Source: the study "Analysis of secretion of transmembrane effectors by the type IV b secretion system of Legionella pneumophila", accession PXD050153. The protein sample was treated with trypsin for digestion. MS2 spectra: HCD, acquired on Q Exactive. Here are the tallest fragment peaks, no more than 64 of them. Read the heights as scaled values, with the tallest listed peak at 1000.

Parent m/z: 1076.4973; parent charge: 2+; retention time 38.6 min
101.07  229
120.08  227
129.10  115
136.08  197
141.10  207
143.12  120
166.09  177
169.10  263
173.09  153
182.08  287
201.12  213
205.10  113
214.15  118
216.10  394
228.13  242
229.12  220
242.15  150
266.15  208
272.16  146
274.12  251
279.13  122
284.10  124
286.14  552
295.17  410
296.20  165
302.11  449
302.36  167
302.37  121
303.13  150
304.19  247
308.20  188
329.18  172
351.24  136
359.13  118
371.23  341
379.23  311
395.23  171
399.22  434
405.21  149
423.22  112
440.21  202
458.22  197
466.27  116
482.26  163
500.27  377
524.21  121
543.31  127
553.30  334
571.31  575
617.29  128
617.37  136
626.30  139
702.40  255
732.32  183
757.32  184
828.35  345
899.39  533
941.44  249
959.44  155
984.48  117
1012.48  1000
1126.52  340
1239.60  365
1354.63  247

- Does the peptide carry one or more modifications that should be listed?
  Yes, as follows: carbamidomethylation on C6.

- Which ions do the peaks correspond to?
  101.07 [imm(Q)], 136.08 [imm(Y)], 141.10 [a2], 169.10 [b2], 182.08 [y1], 266.15 [b3], 286.14 [internal-LDG], 295.17 [y2], 303.13 [internal-SSQ], 308.20 [internal-PPL], 329.18 [internal-SQL], 351.24 [a4], 379.23 [b4], 395.23 [internal-PPLS], 405.21 [y3-H2O], 423.22 [y3], 466.27 [b5], 626.30 [b6], 828.35 [b8], 899.39 [b9], 984.48 [a10], 1012.48 [b10], 1126.52 [b11], 1239.60 [b12], 1354.63 [b13]

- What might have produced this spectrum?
  APPLSC[Carbamidomethyl]SDAINLDGGSSSQLY
How sure: very high

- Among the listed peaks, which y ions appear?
  y1, y2 and y3.

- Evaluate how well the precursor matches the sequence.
  Using the theoretical m/z of 1076.4968, one obtains an error of +0.5 ppm.